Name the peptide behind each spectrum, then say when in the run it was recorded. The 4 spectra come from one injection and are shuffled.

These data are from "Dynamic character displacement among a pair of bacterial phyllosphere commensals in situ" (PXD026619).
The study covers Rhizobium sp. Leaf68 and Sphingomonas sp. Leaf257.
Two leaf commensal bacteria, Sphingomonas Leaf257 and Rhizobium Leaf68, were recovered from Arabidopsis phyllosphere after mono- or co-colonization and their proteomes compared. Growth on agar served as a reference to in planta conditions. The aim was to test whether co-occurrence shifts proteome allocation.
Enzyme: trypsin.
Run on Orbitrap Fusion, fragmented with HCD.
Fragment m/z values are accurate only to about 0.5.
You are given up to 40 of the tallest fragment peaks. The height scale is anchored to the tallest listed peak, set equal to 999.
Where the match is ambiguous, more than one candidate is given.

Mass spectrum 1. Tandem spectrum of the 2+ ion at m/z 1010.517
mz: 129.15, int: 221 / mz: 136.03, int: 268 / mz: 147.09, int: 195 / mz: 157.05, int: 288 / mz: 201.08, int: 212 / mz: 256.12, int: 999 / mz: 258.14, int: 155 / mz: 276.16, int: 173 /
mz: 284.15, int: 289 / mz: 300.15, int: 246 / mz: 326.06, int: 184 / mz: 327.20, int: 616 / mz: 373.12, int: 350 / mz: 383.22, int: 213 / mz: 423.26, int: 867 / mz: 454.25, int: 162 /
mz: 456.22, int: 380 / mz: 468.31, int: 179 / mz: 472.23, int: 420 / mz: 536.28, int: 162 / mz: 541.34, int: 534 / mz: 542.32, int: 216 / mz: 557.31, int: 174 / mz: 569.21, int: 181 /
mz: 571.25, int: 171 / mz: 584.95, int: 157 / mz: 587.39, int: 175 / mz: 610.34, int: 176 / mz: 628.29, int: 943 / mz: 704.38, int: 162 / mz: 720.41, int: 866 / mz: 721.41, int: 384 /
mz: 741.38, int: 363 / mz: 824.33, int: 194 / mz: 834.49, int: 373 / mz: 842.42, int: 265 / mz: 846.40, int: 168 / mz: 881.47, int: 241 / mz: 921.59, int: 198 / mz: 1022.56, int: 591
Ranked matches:
1. [Carbamyl]-LVAEDGLTGVTSNPSIFEK, high
Assigned peaks:
a1 or y1-H2O	129.15
y1	147.09
b1	157.05
b2	256.12
y2-H2O	258.14
y2	276.16
b3	327.20
y3	423.26
b4	456.22
y4	536.28
b5	571.25
b6-H2O	610.34
b6	628.29
y6	720.41
y6 iso1	721.41
b7	741.38
b8-H2O	824.33
y7	834.49
b8	842.42
b9-H2O	881.47
y8	921.59
y9	1022.56
Eluted at 98.4 min

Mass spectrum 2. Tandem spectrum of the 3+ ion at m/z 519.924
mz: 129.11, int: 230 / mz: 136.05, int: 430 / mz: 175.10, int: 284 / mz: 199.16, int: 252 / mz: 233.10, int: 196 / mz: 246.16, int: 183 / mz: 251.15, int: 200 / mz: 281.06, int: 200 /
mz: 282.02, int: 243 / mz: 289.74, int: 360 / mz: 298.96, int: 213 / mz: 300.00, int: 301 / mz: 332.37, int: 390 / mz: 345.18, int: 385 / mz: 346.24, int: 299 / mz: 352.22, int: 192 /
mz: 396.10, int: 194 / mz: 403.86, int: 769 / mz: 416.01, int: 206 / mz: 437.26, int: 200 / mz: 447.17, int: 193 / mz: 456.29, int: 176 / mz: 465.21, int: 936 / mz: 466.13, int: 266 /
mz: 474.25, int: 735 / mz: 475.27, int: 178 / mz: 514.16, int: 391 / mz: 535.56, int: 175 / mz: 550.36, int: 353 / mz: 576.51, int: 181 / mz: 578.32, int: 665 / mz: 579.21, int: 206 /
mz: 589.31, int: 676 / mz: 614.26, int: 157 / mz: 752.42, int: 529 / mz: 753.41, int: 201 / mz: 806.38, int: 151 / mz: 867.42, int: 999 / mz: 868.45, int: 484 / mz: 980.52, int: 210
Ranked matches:
1. PETHLIDYDEVAR, very high
Assigned peaks:
Y immonium	136.05
y1	175.10
a2	199.16
b4(2+)	233.10
y2	246.16
b5(2+)	289.74
y3	345.18
b7(2+)	403.86
a4	437.26
b4-H2O	447.17
y4-H2O	456.29
b4	465.21
b4 iso1	466.13
y4	474.25
y4 iso1	475.27
precursor-H2O(3+)	514.16
a5	550.36
b5	578.32
b5 iso1	579.21
y5	589.31
y6	752.42
y6 iso1	753.41
b7	806.38
y7	867.42
y7 iso1	868.45
y8	980.52
Eluted at 48.4 min

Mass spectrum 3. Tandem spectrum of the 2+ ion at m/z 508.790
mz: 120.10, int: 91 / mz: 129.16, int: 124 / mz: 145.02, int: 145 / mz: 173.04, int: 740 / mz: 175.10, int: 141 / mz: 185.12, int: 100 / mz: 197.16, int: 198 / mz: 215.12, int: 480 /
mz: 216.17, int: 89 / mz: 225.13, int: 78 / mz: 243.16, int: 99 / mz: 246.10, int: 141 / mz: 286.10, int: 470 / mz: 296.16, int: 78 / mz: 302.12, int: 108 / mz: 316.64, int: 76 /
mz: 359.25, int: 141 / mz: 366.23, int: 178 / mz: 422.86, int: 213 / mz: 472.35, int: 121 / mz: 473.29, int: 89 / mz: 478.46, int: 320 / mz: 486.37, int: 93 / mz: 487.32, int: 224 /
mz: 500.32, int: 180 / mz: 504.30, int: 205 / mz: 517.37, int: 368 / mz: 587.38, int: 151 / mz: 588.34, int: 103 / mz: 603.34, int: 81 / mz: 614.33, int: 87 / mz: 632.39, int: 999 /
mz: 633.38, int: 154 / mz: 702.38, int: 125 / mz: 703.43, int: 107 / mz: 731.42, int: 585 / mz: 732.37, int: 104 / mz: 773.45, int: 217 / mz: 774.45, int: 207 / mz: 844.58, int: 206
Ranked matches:
1. [Carbamyl]-ELVDTLRK, high
Assigned peaks:
y1-H2O	129.16
a1	145.02
b1	173.04
b2	286.10
y5(2+)	316.64
y6(2+)	366.23
y7(2+)	422.86
y4	517.37
y5-H2O	614.33
y5	632.39
y5 iso1	633.38
y6	731.42
y6 iso1	732.37
y7	844.58
Eluted at 50.7 min

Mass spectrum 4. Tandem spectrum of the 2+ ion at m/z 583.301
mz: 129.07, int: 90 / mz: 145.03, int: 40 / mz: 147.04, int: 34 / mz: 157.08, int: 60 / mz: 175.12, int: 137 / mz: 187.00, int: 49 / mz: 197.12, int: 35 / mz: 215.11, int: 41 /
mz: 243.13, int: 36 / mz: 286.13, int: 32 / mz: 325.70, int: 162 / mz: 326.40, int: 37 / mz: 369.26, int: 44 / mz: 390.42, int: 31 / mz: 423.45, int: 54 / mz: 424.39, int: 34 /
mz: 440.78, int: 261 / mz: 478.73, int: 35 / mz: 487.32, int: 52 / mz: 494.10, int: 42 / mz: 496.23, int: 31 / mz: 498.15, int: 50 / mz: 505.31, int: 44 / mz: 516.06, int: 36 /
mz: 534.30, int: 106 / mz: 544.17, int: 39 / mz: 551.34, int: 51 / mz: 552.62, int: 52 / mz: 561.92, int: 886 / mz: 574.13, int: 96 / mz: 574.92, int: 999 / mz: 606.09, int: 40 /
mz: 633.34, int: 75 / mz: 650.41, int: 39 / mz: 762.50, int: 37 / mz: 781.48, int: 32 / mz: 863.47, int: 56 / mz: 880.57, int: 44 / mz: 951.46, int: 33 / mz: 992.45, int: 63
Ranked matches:
1. [Carbamyl]-LETEVGYRR, high
Assigned peaks:
a1	129.07
y1	175.12
b2	286.13
y5(2+)	325.70
b3-H2O	369.26
y7(2+)	440.78
b4-H2O	498.15
y8(2+)	505.31
y4-NH3	534.30
y4	551.34
precursor-H2O(2+)	574.13
y5-NH3	633.34
y5	650.41
y7-NH3	863.47
y7	880.57
y8-NH3	992.45
Eluted at 43.7 min